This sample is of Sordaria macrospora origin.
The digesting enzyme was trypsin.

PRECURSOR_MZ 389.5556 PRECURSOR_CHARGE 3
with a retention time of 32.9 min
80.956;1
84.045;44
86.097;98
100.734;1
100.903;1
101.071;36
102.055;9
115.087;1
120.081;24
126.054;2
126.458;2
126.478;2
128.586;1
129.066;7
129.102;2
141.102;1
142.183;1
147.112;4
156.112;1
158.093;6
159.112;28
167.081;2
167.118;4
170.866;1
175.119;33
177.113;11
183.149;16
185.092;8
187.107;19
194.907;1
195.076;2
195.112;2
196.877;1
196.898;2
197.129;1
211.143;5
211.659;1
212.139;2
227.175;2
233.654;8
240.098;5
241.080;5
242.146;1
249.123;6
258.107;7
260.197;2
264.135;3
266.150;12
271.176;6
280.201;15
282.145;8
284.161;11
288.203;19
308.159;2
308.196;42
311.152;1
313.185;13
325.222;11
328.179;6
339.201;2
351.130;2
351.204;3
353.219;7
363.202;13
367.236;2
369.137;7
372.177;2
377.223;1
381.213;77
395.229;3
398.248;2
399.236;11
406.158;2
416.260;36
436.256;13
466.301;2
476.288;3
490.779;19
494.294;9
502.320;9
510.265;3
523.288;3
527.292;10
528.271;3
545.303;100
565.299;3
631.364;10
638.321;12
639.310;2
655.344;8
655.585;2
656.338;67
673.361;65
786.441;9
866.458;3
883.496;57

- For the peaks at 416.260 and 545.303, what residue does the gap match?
  That is a gap of 129.043, so it matches glutamate (E) (residue mass 129.043).

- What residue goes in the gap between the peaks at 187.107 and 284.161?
  Gap: 97.054 | Match: proline (P) | Residue mass: 97.053

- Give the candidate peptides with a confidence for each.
  VSPPIQEQLR
Posterior probability: 0.99
Alternative assignments: none in contention

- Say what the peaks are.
  y(4)+	545.303
L/I immonium	86.097
b(4)+	381.213
y(5)-NH3+	656.338
y(5)+	673.361
y(7)+	883.496
E-H2O immonium	84.045
PPI internal	308.196
Q immonium	101.071
y(3)+	416.260
y(1)+	175.119
a(2)+	159.112
b(2)+	187.107
y(8)++	490.779
y(2)+	288.203
PI-CO internal	183.149
PPIQ internal	436.256
b(4)-H2O+	363.202
b(3)-H2O+	266.150
y(3)-NH3+	399.236
b(3)+	284.161
y(4)-H2O+	527.292
y(6)+	786.441
E immonium	102.055
b(5)+	494.294
y(5)-H2O+	655.344
SPP internal	282.145
SP internal	185.092
a(4)+	353.219
QE internal	258.107
y(5)-H2O++	328.179
y(2)-NH3+	271.176
y(1)-NH3+	158.093
PI internal	211.143
QE-H2O internal	240.098
PP-CO internal	167.118
PPIQE internal	565.299
b(5)-H2O+	476.288
SPPI internal	395.229
y(4)-NH3+	528.271
SPP-H2O internal	264.135
PIQ internal	339.201
a(5)+	466.301
SP-H2O internal	167.081
y(3)-H2O+	398.248
PP internal	195.112

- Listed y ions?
  y1, y2, y3, y4, y5, y6, y7 and y8.

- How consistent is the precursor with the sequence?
  With a calculated m/z of 389.5558, the error comes to -0.5 ppm.

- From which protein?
  Protein phosphatase PP2A regulatory subunit A (SMACR_01919, A0A8S8ZHQ9), residues 159 to 168.

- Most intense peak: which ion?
  m/z 545.303: y(4)+, the last 4 residues (EQLR), charge 1+.